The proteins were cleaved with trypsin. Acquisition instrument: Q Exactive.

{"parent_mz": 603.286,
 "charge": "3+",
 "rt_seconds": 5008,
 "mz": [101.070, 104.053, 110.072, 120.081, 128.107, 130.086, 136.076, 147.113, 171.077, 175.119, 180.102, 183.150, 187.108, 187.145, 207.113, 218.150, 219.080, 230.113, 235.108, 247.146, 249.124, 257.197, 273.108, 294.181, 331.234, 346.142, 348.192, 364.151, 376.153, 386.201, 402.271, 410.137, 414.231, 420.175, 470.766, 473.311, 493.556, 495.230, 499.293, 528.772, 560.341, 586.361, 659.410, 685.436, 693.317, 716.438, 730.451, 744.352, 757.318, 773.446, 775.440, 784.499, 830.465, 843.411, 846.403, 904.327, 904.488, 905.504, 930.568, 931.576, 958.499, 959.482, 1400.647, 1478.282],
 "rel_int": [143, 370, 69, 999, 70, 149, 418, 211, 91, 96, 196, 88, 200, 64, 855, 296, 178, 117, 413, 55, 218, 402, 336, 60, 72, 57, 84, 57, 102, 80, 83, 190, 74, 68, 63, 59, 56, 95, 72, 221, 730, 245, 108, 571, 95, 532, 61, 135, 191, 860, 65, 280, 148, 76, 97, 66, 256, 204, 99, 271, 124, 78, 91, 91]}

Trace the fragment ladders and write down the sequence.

At charge 3+, a precursor m/z of 603.286 gives a neutral mass of 1806.836 Da.

Stepping through the y ions from the C-terminus, beginning from water plus a proton (19.018):
y1 147.113: +128.095 = K
y2 218.150: +71.037 = A
y3 331.234: +113.084 = L/I
y4 402.271: +71.037 = A
y5 473.311: +71.040 = A
y6 560.341: +87.030 = S
y7 659.410: +99.069 = V
y8 716.438: +57.028 = G
y9 773.446: +57.008 = G
y10 904.488: +131.042 = M
From the last y ion to the intact peptide (MH+): 903.36 = a gap, not read here

b series from the N-terminal end, starting value H+ (1.007):
b2 235.108: +234.101 = perhaps A + Y, or F + S, or H + P (order unknown)
b3 348.192: +113.084 = L/I
b4 495.230: +147.038 = M(+15.99)
b6 757.318: +262.088 = perhaps D + F, or M + M (order unknown)

Between the cleavages of b 757.318 and y 904.488, by the precursor mass: 147.04 = M(+15.99)

Partial sequence: [234.101]LM(ox)[262.088]M(ox)MGGVSAALAK. L is written for L/I.

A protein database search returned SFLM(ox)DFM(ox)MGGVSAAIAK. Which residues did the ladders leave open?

Gap 234.101 -> SF (234.100)
Gap 262.088 -> DF (262.095)
Peptide mass: 1806.835 Da (calculated).

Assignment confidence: fairly confident, 95%
Next best: SFLM(ox)DFMM(ox)GGVSAAIAK (doubtful, 5%)
Assignments under the best match: imm. M (104.053), imm. F (120.081), y1-NH3 (130.086), y1 (147.113), int VS (187.108), a2 (207.113), y2 (218.150), int SAA (230.113), b2 (235.108), y3 (331.234), b3 (348.192), int LM(ox)D (376.153), y4 (402.271), int M(ox)DF (410.137), y5 (473.311), b4 (495.230), y6 (560.341), y7 (659.410), y8 (716.438), b6 (757.318), y9 (773.446), y10 (904.488)